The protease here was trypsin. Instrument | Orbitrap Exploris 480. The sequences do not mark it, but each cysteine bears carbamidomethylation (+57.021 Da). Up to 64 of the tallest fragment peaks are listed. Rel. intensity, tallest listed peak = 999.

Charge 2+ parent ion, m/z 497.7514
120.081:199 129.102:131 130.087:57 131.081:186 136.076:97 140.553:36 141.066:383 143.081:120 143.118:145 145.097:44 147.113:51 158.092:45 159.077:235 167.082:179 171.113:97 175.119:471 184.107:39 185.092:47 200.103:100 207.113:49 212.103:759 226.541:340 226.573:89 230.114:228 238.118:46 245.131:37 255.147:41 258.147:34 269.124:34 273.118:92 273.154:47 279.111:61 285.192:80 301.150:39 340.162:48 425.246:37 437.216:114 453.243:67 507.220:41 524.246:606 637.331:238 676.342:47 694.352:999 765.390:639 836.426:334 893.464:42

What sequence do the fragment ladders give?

The precursor has m/z 497.7514 and charge 2+, which gives a neutral mass of 993.488 Da.

y series, read from the C-terminus, starting from water plus a proton (19.018):
y1 175.119: +156.101 = R
y3 437.216: +262.097 = a gap (could be D + F, or M + M, in either order)
y4 524.246: +87.030 = S
y5 637.331: +113.085 = L/I
y6 694.352: +57.021 = G
y7 765.390: +71.038 = A
y8 836.426: +71.036 = A
Going from the last y ion to the whole peptide (MH+): 158.07 = a gap (could be A + S, or G + T, in either order)

Here is the b series, read from the N-terminus and starting from a proton (1.007):
b2 159.077: +158.070 = a gap (could be A + S, or G + T, in either order)
b3 230.114: +71.037 = A
b4 301.150: +71.036 = A

So far the sequence reads {158.070}AAGLS{262.097}R, with masses in place of the unread parts. L = Leu or Ile.

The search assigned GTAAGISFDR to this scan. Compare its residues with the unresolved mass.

158.070: GT, 158.069 by calculation
262.097: FD, 262.095 by calculation
Total: 993.488 Da calculated, 993.488 Da from the precursor.

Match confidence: 0.99
Fragment assignments:
| m/z | ion |
|---|---|
| 175.119 | y1 |
| 437.216 | y3 |
| 524.246 | y4 |
| 637.331 | y5 |
| 694.352 | y6 |
| 765.390 | y7 |
| 836.426 | y8 |
| 159.077 | b2 |
| 230.114 | b3 |
| 301.150 | b4 |
| 158.092 | y1-17 |
| 273.118 | y2-17 |
| 507.220 | y4-17 |
| 676.342 | y6-18 |
| 141.066 | b2-18 |
| 212.103 | b3-18 |
| 340.162 | b5-18 |
| 453.243 | b6-18 |
| 131.081 | a2 |
| 273.154 | a4 |
| 143.081 | internal AA |
| 143.118 | internal GI-28 |
| 171.113 | internal GI |
| 200.103 | internal AAG |
| 258.147 | internal GIS |
| 120.081 | immonium F |